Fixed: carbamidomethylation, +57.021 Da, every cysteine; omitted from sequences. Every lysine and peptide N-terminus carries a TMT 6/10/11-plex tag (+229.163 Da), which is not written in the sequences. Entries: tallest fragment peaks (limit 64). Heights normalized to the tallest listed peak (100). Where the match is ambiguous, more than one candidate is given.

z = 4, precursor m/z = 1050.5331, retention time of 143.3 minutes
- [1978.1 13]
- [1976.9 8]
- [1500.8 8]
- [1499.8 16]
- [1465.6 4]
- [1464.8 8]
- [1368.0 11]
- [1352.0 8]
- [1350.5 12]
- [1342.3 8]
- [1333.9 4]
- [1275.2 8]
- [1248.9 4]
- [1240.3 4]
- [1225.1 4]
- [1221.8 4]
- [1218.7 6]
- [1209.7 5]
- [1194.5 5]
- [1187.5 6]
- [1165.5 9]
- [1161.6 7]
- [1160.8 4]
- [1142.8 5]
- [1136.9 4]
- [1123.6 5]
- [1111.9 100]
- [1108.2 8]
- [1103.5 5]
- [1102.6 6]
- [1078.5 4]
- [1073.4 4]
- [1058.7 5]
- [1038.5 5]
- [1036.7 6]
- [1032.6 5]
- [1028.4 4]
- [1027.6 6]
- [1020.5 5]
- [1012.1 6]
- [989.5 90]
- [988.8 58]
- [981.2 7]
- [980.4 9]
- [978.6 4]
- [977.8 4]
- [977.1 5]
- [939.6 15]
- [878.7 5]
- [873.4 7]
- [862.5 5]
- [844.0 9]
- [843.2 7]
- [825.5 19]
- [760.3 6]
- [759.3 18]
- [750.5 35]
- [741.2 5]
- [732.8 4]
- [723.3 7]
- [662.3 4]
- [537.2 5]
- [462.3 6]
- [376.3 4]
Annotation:
- 759.3: y7
- 873.4: y8
- 1058.7: y10
- 1187.5: y11
- 1499.8: y14
- 750.5: y14 2+
- 977.1: y18 2+
- 1027.6: y19 2+
- 1111.9: y21 2+
- 1275.2: y24 2+
- 1368.0: y26 2+
- 862.5: b6
- 1165.5: b9
- 1464.8: b11
- 825.5: b13 2+
- 939.6: b15 2+
- 1976.9: b16
- 1123.6: b19 2+
- 1221.8: b21 2+
- 1350.5: b23 2+
- 1102.6: y21-H2O 2+
- 1032.6: b8-H2O
- 760.3: y7 isotope
- 1465.6: b11 isotope
- 1500.8: y14 isotope
Likeliest peptide: LFATEATSDWLNANNVPATPVAWPSQEGQNPSLSSIR isolated at M+1 - 90%
Modifications: only the fixed ones; Elemental formula: C183[13C]4H286N49[15N]O60; Theoretical neutral mass: 4197.0970 Da; Intensity explained: 48%; Protein match: Carbamoyl-phosphate synthase [ammonia], mitochondrial (Cps1, Q8C196); Protein positions: 1388-1424; Species: Mus musculus

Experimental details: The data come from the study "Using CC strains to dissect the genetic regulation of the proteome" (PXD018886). The sample derives from Mus musculus. Conditions of this sample: material: liver; strain: Collaborative Cross inbred strains (mixed); mixed: 10 Collaborative Cross mice of both sexes plus pooled reference channel. The peptides come from proteins digested with trypsin. For these measurements the instrument was Orbitrap Fusion Lumos and fragmentation was done by CID. Fragments were measured at unit resolution, so match them within 0.5 m/z.